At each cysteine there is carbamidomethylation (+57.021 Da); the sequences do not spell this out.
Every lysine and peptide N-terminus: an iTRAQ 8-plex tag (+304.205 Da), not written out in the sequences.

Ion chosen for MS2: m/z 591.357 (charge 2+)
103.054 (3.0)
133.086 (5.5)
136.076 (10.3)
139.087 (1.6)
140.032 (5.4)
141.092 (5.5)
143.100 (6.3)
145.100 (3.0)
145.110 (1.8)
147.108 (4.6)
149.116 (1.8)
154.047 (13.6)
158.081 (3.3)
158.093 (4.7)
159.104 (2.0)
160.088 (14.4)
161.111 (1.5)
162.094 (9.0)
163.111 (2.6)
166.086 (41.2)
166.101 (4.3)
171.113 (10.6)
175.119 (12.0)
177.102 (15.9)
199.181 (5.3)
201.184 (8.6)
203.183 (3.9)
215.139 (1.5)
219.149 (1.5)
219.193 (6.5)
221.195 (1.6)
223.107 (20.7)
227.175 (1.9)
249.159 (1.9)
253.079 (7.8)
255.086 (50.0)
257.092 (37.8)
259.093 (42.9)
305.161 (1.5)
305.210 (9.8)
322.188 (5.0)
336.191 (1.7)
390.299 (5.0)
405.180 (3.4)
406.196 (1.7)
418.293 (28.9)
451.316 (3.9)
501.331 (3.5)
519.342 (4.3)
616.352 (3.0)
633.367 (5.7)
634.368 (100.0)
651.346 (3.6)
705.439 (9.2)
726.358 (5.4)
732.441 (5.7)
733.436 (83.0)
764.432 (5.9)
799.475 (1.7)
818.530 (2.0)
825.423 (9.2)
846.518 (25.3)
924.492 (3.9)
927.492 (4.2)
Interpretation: ITDVIIGF
How sure: almost certain, 99%
Matched intensity: 50%
Bonds covered: 7 of 7
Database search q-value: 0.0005
Protein match: Myosin-9 (MYH9, P35579)
Position in protein: 779-786
Species: Homo sapiens
Neutral mass: 1180.699 Da
Annotated peaks:
634.368 → b3
733.436 → b4
166.086 → y1
418.293 → b1
846.518 → b5
223.107 → y2
171.113 → IG internal
305.210 → cleaved tag
705.439 → a4
199.181 → II-CO internal
390.299 → a1
519.342 → b2
501.331 → b2-H2O
616.352 → b3-H2O
818.530 → a5
227.175 → II internal
336.191 → y3

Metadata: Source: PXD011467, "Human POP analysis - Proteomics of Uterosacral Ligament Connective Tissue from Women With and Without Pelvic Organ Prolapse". The sample is from Homo sapiens. Conditions of this sample: material: uterosacral ligament connective tissue. Digestion: trypsin. Instrument for these spectra: Q Exactive.